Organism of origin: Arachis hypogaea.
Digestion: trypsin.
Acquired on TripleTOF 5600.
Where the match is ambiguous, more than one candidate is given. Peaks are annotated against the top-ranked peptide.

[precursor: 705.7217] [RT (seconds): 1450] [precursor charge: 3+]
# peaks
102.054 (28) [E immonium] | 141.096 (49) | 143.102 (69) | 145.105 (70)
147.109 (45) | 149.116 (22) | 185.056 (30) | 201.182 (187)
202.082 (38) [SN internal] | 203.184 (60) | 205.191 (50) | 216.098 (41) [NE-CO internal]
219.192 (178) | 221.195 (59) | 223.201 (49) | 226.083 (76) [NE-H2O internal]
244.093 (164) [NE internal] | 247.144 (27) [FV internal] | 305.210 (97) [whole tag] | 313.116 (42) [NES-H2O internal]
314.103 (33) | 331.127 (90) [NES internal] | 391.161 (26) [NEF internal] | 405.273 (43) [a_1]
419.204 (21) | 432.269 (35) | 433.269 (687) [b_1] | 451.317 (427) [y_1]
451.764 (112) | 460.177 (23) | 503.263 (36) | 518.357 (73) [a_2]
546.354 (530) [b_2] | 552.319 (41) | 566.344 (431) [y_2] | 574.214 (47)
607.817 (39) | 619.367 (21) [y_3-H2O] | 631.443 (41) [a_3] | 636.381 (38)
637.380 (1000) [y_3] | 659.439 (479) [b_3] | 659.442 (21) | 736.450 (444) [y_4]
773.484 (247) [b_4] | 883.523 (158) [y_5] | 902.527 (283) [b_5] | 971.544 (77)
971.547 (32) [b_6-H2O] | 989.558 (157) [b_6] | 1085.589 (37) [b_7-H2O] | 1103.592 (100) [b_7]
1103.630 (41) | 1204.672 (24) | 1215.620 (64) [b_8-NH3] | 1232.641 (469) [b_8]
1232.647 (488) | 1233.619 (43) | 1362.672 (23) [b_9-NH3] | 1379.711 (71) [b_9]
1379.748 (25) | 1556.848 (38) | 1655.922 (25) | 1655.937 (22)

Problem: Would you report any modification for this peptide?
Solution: Affirmative: an iTRAQ 8-plex tag on the N-terminus and an iTRAQ 8-plex tag on K13.

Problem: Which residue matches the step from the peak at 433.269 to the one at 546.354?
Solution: Gap: 113.085 | Match: leucine or isoleucine (L/I) | Residue mass: 113.084

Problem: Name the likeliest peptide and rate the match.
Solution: {"[iTRAQ8plex]-QLLNESNEFVADK[iTRAQ8plex]": "99%"}

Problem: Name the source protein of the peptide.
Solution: Triosephosphate isomerase (Ahy_A08g039181, A0A445BVJ1), residues 101 to 113 (other genes whose proteins hold it: 1).

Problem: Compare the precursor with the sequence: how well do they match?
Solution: The calculated m/z is 705.7229, so the error is -1.7 ppm.